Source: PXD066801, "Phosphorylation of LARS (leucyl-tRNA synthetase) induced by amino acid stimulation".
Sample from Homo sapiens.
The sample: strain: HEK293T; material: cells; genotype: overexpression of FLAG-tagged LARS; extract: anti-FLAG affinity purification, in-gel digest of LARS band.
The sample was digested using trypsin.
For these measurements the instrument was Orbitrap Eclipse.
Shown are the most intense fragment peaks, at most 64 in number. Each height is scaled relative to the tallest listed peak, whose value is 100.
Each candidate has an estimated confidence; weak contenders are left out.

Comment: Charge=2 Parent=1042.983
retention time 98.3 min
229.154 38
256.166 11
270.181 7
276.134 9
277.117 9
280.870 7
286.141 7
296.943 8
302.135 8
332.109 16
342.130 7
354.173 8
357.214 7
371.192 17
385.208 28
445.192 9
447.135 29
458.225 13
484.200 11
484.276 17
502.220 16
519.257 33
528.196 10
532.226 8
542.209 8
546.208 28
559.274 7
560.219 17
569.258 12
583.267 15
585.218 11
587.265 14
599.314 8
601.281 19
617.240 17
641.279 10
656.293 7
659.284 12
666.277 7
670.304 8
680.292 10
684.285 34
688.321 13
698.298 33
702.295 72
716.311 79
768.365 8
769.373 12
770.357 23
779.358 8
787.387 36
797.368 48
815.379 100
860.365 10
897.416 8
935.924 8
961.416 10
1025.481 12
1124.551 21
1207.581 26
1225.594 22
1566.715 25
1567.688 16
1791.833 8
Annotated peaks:
- y2-H2O, 276.134
- y2-NH3, 277.117
- y5-NH3, 502.220
- y5, 519.257
- b7, 768.365
- y8, 860.365
- b8, 897.416
- y9, 961.416
- b9, 1025.481
- b10, 1124.551
- b11-H2O, 1207.581
- b11, 1225.594
- b14, 1566.715
- b17, 1791.833
Call: GLTMLDHEQVTPEDPGAQF
Est. probability: 0.90
Formula: C90H137N23O32S
Theoretical neutral mass: 2083.9521 Da
Bond coverage: 7 of 18
From protein: SUMO-activating enzyme subunit 1 (SAE1, Q9UBE0)
Cleavage: one end was not made by the enzyme